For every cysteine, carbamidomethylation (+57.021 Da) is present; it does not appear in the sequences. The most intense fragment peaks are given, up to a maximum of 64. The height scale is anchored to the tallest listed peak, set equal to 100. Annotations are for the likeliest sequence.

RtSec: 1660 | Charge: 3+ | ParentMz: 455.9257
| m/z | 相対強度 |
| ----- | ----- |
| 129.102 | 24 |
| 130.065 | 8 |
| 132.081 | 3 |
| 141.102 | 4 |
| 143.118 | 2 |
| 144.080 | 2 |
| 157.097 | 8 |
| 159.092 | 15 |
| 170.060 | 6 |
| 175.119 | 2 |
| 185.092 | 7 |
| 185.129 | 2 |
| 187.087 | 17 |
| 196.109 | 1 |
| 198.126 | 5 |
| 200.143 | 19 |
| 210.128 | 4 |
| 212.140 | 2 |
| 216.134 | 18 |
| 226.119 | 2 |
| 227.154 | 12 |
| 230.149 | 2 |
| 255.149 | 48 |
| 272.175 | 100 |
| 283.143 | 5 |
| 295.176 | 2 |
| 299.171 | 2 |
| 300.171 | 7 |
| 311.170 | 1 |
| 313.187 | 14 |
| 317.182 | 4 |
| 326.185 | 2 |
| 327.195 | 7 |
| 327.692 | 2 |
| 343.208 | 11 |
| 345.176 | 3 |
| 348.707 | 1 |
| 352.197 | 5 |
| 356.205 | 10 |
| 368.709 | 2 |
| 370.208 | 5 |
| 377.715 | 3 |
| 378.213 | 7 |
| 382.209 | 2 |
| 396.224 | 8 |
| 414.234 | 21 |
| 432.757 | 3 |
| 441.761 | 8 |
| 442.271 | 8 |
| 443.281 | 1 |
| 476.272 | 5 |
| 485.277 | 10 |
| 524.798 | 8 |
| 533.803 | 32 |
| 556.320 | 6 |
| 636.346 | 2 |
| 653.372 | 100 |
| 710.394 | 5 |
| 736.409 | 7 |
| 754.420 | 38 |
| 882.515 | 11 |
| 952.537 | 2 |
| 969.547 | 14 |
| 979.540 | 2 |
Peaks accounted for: y1+ (175.119), y2+ (272.175), y3+ (343.208), y5+ (556.320), y6+ (653.372), y7+ (754.420), y7++ (377.715), y8+ (882.515), y8++ (441.761), y9+ (969.547), y9++ (485.277), y10++ (533.803), y10+++ (356.205), b2+ (300.171), y3-NH3+ (326.185), y6-NH3+ (636.346), y7-H2O+ (736.409), y7-H2O++ (368.709), y8-H2O++ (432.757), y9-H2O++ (476.272), y10-H2O++ (524.798), internal PS-CO (157.097), internal PS (185.092), internal KT-H2O (212.140), internal SK (216.134), internal KT (230.149), internal PSK-H2O (295.176), internal SKT-H2O (299.171), internal PNV (311.170), internal PSK (313.187), internal SKT (317.182), internal PNVA (382.209), internal PSKT (414.234), W immonium (159.092)
Interpretation: WIPSKTPNVAPR (firm)
Calculated mass: 1364.7565 Da
Cleavages seen: 9 of 11
Observed mass: 1364.755 Da
Order not fixed by the main ion series: W1-I2, N8-V9

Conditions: The sample: run type: standard. Acquired with HCD fragmentation. The sample consists of synthetic peptides.